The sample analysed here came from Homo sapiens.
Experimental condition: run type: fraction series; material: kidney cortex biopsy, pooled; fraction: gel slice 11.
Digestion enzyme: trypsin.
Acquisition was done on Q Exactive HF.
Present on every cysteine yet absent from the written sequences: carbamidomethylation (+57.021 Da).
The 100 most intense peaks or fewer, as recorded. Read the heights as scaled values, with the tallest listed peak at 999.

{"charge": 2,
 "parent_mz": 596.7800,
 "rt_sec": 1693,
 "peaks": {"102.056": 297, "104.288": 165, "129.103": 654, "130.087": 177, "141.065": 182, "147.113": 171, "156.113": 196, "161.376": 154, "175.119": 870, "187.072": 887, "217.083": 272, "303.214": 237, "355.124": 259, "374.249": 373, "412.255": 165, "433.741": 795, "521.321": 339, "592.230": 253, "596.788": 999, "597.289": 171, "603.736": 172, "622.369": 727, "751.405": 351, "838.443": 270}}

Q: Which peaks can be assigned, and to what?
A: 175.119 [y1 +R]; 303.214 [y2 +K]; 374.249 [y3 +A]; 521.321 [y4 +F]; 622.369 [y5 +T]; 751.405 [y6 +E]; 838.443 [y7 +S]; 355.124 [b4]; 141.065 [a2]; 596.788 [parent 2+]; 187.072 [internal GE]; 217.083 [internal ES]; 102.056 [immonium E]; 597.289 [parent 2+ M+1]

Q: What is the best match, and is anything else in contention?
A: {"[-17.0265]-QGGESETFAKR": "fairly confident, 90%"}

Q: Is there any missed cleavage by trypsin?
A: 1 missed, following K10.

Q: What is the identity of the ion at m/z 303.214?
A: The m/z 303.214 peak is y2, meaning the last 2 residues (KR), charge 1+.

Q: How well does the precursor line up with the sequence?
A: The m/z calculates to 596.7833, so the error is -5.5 ppm.

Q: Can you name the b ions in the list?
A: b4.